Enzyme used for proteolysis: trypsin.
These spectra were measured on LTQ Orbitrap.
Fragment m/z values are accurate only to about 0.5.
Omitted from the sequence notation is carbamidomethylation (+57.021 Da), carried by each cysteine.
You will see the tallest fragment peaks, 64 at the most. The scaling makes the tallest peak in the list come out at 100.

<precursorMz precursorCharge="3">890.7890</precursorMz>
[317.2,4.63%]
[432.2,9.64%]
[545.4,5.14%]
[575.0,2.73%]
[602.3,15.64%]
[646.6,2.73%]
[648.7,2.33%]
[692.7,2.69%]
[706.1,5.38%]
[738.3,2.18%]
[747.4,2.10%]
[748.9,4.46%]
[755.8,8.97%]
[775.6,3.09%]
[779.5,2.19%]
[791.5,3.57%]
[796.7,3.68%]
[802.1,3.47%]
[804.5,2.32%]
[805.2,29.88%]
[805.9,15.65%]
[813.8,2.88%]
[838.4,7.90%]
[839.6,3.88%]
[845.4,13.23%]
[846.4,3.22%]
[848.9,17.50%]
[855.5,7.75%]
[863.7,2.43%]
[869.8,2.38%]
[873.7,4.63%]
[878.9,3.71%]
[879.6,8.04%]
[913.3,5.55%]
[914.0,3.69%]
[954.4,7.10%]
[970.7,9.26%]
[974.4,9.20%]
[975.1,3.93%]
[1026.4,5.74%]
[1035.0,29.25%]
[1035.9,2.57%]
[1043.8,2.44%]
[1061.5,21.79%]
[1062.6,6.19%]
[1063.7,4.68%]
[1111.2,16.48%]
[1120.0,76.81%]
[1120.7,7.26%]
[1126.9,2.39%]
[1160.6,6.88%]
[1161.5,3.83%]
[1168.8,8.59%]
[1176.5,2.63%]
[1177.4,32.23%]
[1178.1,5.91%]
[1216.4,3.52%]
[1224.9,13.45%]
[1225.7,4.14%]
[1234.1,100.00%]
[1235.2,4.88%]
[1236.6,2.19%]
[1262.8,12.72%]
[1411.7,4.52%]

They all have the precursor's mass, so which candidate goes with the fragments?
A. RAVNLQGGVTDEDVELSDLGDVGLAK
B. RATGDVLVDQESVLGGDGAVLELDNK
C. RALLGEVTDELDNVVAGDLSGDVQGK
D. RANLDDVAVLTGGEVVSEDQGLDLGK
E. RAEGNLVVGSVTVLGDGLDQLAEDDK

Choice D (RANLDDVAVLTGGEVVSEDQGLDLGK).

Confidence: near certain
Annotation: 317.2 (y3); 432.2 (y4); 545.4 (y5); 602.3 (y6); 755.8 (b15++); 805.2 (b16++); 838.4 (b8-NH3); 845.4 (y8); 846.4 (y8 13C); 848.9 (b17++); 855.5 (b8); 954.4 (b9); 970.7 (b19++); 974.4 (y9); 1035.0 (b20++); 1061.5 (y10); 1062.6 (y10 13C); 1111.2 (b22-H2O++); 1120.0 (b22++); 1160.6 (y11); 1161.5 (y11 13C); 1168.8 (b23-H2O++ or b11); 1177.4 (b23++); 1234.1 (b24++); 1262.8 (b25++); 1411.7 (b14)